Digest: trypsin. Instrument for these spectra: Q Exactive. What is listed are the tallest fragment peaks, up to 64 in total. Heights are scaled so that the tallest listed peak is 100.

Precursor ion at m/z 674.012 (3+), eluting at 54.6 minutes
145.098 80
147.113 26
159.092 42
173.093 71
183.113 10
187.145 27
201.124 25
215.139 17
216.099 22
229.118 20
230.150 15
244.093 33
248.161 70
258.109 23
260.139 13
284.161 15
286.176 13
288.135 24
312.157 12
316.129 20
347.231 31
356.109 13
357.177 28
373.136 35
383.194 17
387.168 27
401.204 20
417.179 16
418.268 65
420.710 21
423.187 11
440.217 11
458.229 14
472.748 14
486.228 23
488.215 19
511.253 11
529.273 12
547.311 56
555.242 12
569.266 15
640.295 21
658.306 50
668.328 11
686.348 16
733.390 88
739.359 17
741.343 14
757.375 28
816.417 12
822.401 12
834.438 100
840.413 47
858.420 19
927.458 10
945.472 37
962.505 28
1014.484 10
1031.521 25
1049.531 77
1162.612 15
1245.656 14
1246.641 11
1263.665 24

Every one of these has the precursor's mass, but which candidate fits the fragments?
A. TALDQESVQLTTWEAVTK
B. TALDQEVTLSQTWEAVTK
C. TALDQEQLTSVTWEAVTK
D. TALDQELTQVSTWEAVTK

Result: B, TALDQEVTLSQTWEAVTK.

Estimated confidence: 99%
Fragment ions: {"y1 +K": 147.11, "y2 +T": 248.16, "y3 +V": 347.23, "y4 +A": 418.27, "y5 +E": 547.31, "y6 +W": 733.39, "y7 +T": 834.44, "y8 +Q": 962.51, "y9 +S": 1049.53, "y10 +L": 1162.61, "y11 +T": 1263.67, "b2 +TA": 173.09, "b3 +L": 286.18, "b4 +D": 401.20, "b6 +QE": 658.31, "b7 +V": 757.38, "b8 +T": 858.42, "y2-H2O": 230.15, "y4-NH3^2": 201.12, "y8-NH3": 945.47, "y8-H2O^2": 472.75, "y9-H2O": 1031.52, "y11-H2O": 1245.66, "y11-NH3": 1246.64, "b4-H2O": 383.19, "b5-H2O": 511.25, "b6-H2O": 640.30, "b7-H2O": 739.36, "b8-H2O": 840.41, "a2": 145.10, "int(TL-CO)": 187.15, "int(TL)": 215.14, "int(SQ)": 216.10, "int(LD)": 229.12, "int(DQ)": 244.09, "int(QE)": 258.11, "int(TW-CO)": 260.14, "int(TW)": 288.14, "int(WE)": 316.13, "int(LDQ)": 357.18, "int(DQE)": 373.14, "int(WEA)": 387.17, "int(TWE)": 417.18, "int(QEVT)": 458.23, "int(TWEA)": 488.22, "Imm-W": 159.09}